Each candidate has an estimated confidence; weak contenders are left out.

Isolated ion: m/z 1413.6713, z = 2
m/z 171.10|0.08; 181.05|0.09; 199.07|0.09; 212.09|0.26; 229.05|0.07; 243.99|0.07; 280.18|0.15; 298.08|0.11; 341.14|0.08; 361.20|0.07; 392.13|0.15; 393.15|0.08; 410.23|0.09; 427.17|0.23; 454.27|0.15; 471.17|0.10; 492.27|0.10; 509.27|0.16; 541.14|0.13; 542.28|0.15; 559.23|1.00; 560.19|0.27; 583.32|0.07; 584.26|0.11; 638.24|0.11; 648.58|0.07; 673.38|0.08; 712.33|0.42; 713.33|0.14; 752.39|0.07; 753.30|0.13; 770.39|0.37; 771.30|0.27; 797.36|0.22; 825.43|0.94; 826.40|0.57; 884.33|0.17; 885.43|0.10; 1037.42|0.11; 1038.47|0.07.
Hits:
- RIAIEEIPDEELEFEENPNPTVEN [0.90]
Chemical formula: C122H188N30O47 | Calculated mass: 2825.3243 Da | Error: +1.3 ppm | Share of listed intensity explained: 70% | Cleavages seen: 11 of 23 | Neutral mass: 2825.328 Da
Fragment matches:
ion	m/z
y3	361.20
y5	559.23
y6	673.38
y7	770.39
y8	884.33
b3	341.14
b4	454.27
b5	583.32
b6	712.33
b7	825.43
b9	1037.42
y2-H2O	243.99
y5-H2O	541.14
y5-NH3	542.28
y7-H2O	752.39
y7-NH3	753.30
a7	797.36
y5 isotope	560.19
b6 isotope	713.33
b7 isotope	826.40
y8 isotope	885.43
b9 isotope	1038.47

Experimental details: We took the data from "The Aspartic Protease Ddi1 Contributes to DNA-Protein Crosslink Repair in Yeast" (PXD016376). The sample originates from Saccharomyces cerevisiae. The study asks whether the conserved aspartic protease Ddi1 helps repair DNA-protein crosslinks in budding yeast. Chromatin from yeast lacking WSS1 and DDI1, complemented with either wild-type DDI1 or the protease-dead ddi1-D220A and treated with hydroxyurea, was compared by SILAC proteomics. Chromatin pellets in 8 M urea, reduced/alkylated, Benzonase plus LysC then trypsin digestion, C18 desalting; 50 cm C18 nano-LC (nLC1000) on Orbitrap Fusion, HCD/EThcD fragmentation, ion-trap MS/MS, SILAC quantification. Sample conditions: material: chromatin fraction. Protein cleavage by trypsin. Run on Orbitrap Fusion, fragmented with HCD. Fragment m/z values are accurate only to about 0.5.